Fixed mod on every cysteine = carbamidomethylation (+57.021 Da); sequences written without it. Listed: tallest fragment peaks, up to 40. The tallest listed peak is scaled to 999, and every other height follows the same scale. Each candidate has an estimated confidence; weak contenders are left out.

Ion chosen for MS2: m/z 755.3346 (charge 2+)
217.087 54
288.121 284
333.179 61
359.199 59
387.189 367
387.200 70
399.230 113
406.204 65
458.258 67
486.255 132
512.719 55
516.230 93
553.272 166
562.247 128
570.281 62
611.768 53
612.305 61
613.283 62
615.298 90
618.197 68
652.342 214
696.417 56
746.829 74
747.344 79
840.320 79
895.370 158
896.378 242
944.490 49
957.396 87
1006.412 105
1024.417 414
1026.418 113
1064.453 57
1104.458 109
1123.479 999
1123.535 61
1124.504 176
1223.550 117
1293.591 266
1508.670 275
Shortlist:
* SEAVVEY(ph)VFSGSR: 99%
Modified residues: phosphorylation on Y7
Protein match: Staphylococcal nuclease domain-containing protein 1 (SND1, Q7KZF4)
Location: 527-539
Species: Homo sapiens
Order taken from the database: S1-E2, S10-R13
Annotation:
288.121	b3+
387.189	b4+
406.204	y4+
458.258	a5+
486.255	b5+
512.719	y8++
553.272	y5+
562.247	y9++
611.768	y10++
615.298	b6+
652.342	y6+
746.829	p-NH3++
840.320	b7-H2O+
895.370	y7+
957.396	b8+
1006.412	y8-H2O+
1024.417	y8+
1104.458	b9+
1123.479	y9+
1293.591	y11+

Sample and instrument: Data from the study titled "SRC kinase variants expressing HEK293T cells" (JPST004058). Sample origin: Homo sapiens. The sample: strain: HEK293T; material: cell lysate; extract: TiO2 phosphopeptide enrichment. Digest: trypsin.